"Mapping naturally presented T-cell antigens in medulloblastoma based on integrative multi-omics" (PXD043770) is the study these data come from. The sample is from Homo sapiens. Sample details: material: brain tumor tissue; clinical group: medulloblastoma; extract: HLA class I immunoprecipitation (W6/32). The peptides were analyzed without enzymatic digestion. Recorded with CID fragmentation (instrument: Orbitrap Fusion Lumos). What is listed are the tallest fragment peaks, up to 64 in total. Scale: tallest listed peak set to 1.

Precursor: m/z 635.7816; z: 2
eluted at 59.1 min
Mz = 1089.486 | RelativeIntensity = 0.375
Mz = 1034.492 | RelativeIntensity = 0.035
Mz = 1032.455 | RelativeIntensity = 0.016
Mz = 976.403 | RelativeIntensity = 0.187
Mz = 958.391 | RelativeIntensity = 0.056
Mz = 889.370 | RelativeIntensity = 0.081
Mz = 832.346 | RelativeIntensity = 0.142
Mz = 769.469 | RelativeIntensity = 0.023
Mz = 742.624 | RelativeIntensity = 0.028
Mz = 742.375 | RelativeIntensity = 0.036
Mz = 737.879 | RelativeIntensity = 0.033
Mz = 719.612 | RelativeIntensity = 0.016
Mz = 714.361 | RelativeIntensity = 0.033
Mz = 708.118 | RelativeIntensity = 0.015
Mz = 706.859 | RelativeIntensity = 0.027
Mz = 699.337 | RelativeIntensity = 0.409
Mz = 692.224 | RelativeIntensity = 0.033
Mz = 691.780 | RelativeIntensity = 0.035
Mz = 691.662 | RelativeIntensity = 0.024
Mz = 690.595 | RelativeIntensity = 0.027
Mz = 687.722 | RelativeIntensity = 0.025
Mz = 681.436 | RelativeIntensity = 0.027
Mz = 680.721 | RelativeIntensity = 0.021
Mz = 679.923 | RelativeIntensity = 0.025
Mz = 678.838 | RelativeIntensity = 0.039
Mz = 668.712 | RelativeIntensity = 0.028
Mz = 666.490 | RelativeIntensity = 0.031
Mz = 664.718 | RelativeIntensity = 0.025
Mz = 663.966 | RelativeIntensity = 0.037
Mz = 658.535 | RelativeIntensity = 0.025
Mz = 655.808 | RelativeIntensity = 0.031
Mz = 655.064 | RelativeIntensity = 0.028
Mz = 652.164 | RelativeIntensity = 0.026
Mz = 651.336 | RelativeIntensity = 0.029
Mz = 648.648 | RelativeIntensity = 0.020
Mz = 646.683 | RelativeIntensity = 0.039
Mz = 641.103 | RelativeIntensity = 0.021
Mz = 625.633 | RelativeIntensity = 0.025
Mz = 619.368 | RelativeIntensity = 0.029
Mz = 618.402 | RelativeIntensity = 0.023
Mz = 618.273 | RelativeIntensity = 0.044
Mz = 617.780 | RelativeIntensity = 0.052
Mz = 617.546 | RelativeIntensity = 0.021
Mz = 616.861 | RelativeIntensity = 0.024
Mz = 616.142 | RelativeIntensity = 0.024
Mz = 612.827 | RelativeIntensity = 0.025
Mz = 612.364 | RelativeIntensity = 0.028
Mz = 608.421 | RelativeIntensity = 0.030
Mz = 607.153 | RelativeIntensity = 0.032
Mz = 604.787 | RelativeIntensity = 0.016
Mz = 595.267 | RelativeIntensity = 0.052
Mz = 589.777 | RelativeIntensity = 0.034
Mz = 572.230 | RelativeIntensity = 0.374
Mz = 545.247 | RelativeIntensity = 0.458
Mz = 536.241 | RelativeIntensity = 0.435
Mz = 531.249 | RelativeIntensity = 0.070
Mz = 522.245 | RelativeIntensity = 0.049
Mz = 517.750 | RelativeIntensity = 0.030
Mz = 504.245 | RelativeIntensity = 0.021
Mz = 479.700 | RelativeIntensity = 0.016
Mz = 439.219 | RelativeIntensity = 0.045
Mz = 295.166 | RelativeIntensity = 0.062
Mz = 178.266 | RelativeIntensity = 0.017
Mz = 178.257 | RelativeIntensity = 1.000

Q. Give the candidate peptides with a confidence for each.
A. THWM(+15.99)PYGSLY, 98%

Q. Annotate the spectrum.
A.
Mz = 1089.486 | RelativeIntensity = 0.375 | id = b9
Mz = 1034.492 | RelativeIntensity = 0.035 | id = unassigned
Mz = 1032.455 | RelativeIntensity = 0.016 | id = y8
Mz = 976.403 | RelativeIntensity = 0.187 | id = b8
Mz = 958.391 | RelativeIntensity = 0.056 | id = b8-H2O
Mz = 889.370 | RelativeIntensity = 0.081 | id = b7
Mz = 832.346 | RelativeIntensity = 0.142 | id = b6
Mz = 769.469 | RelativeIntensity = 0.023 | id = unassigned
Mz = 742.624 | RelativeIntensity = 0.028 | id = unassigned
Mz = 742.375 | RelativeIntensity = 0.036 | id = unassigned
Mz = 737.879 | RelativeIntensity = 0.033 | id = unassigned
Mz = 719.612 | RelativeIntensity = 0.016 | id = unassigned
Mz = 714.361 | RelativeIntensity = 0.033 | id = unassigned
Mz = 708.118 | RelativeIntensity = 0.015 | id = unassigned
Mz = 706.859 | RelativeIntensity = 0.027 | id = unassigned
Mz = 699.337 | RelativeIntensity = 0.409 | id = y6
Mz = 692.224 | RelativeIntensity = 0.033 | id = unassigned
Mz = 691.780 | RelativeIntensity = 0.035 | id = unassigned
Mz = 691.662 | RelativeIntensity = 0.024 | id = unassigned
Mz = 690.595 | RelativeIntensity = 0.027 | id = unassigned
Mz = 687.722 | RelativeIntensity = 0.025 | id = unassigned
Mz = 681.436 | RelativeIntensity = 0.027 | id = unassigned
Mz = 680.721 | RelativeIntensity = 0.021 | id = unassigned
Mz = 679.923 | RelativeIntensity = 0.025 | id = unassigned
Mz = 678.838 | RelativeIntensity = 0.039 | id = unassigned
Mz = 668.712 | RelativeIntensity = 0.028 | id = unassigned
Mz = 666.490 | RelativeIntensity = 0.031 | id = unassigned
Mz = 664.718 | RelativeIntensity = 0.025 | id = unassigned
Mz = 663.966 | RelativeIntensity = 0.037 | id = unassigned
Mz = 658.535 | RelativeIntensity = 0.025 | id = unassigned
Mz = 655.808 | RelativeIntensity = 0.031 | id = unassigned
Mz = 655.064 | RelativeIntensity = 0.028 | id = unassigned
Mz = 652.164 | RelativeIntensity = 0.026 | id = unassigned
Mz = 651.336 | RelativeIntensity = 0.029 | id = unassigned
Mz = 648.648 | RelativeIntensity = 0.020 | id = unassigned
Mz = 646.683 | RelativeIntensity = 0.039 | id = unassigned
Mz = 641.103 | RelativeIntensity = 0.021 | id = unassigned
Mz = 625.633 | RelativeIntensity = 0.025 | id = unassigned
Mz = 619.368 | RelativeIntensity = 0.029 | id = unassigned
Mz = 618.402 | RelativeIntensity = 0.023 | id = unassigned
Mz = 618.273 | RelativeIntensity = 0.044 | id = unassigned
Mz = 617.780 | RelativeIntensity = 0.052 | id = unassigned
Mz = 617.546 | RelativeIntensity = 0.021 | id = unassigned
Mz = 616.861 | RelativeIntensity = 0.024 | id = unassigned
Mz = 616.142 | RelativeIntensity = 0.024 | id = unassigned
Mz = 612.827 | RelativeIntensity = 0.025 | id = unassigned
Mz = 612.364 | RelativeIntensity = 0.028 | id = unassigned
Mz = 608.421 | RelativeIntensity = 0.030 | id = unassigned
Mz = 607.153 | RelativeIntensity = 0.032 | id = unassigned
Mz = 604.787 | RelativeIntensity = 0.016 | id = unassigned
Mz = 595.267 | RelativeIntensity = 0.052 | id = unassigned
Mz = 589.777 | RelativeIntensity = 0.034 | id = unassigned
Mz = 572.230 | RelativeIntensity = 0.374 | id = b4
Mz = 545.247 | RelativeIntensity = 0.458 | id = b9 2+
Mz = 536.241 | RelativeIntensity = 0.435 | id = b9-H2O 2+
Mz = 531.249 | RelativeIntensity = 0.070 | id = unassigned
Mz = 522.245 | RelativeIntensity = 0.049 | id = unassigned
Mz = 517.750 | RelativeIntensity = 0.030 | id = unassigned
Mz = 504.245 | RelativeIntensity = 0.021 | id = unassigned
Mz = 479.700 | RelativeIntensity = 0.016 | id = b8-H2O 2+
Mz = 439.219 | RelativeIntensity = 0.045 | id = y4
Mz = 295.166 | RelativeIntensity = 0.062 | id = y2
Mz = 178.266 | RelativeIntensity = 0.017 | id = unassigned
Mz = 178.257 | RelativeIntensity = 1.000 | id = unassigned

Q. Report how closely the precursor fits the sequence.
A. The theoretical value, m/z 635.7817, yields a relative error of -0.2 ppm.